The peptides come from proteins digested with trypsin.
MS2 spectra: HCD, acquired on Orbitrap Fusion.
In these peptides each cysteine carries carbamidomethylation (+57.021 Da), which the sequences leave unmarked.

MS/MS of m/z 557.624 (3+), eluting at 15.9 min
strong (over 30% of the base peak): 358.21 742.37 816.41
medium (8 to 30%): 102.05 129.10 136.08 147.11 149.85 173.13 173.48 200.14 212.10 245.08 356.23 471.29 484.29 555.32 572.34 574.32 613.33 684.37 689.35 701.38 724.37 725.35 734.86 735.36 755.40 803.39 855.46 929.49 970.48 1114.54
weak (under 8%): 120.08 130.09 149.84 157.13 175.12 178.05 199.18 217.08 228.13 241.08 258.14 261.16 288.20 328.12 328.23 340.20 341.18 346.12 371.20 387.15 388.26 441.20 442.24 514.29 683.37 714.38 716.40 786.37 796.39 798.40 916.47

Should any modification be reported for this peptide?
Yes. To report: a diglycine remnant of ubiquitin on K1.

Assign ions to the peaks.
102.05 (imm E) | 129.10 (y1-H2O) | 130.09 (y1-NH3) | 147.11 (y1) | 212.10 (int PN) | 217.08 (int DE-CO) | 245.08 (int DE) | 261.16 (y2) | 328.12 (int DET-H2O) | 328.23 (a2) | 340.20 (y3-H2O) | 341.18 (y3-NH3) | 346.12 (int DET) | 356.23 (b2) | 358.21 (y3) | 387.15 (int QEE) | 471.29 (y4) | 484.29 (b3) | 572.34 (y5) | 613.33 (b4) | 683.37 (y6-H2O) | 701.38 (y6) | 714.38 (a5) | 724.37 (b5-H2O) | 725.35 (b5-NH3) | 742.37 (b5) | 798.40 (y7-H2O) | 816.41 (y7) | 855.46 (b6) | 929.49 (y8) | 970.48 (b7)

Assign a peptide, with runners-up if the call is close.
- K(+114.04)LQEEIDETLPNK	0.99

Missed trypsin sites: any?
No site was missed.

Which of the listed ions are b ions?
b2, b3, b4, b5, b6 and b7.

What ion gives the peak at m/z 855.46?
The ion observed at m/z 855.46 is b6. It represents the first 6 residues (KLQEEI), charge 1+.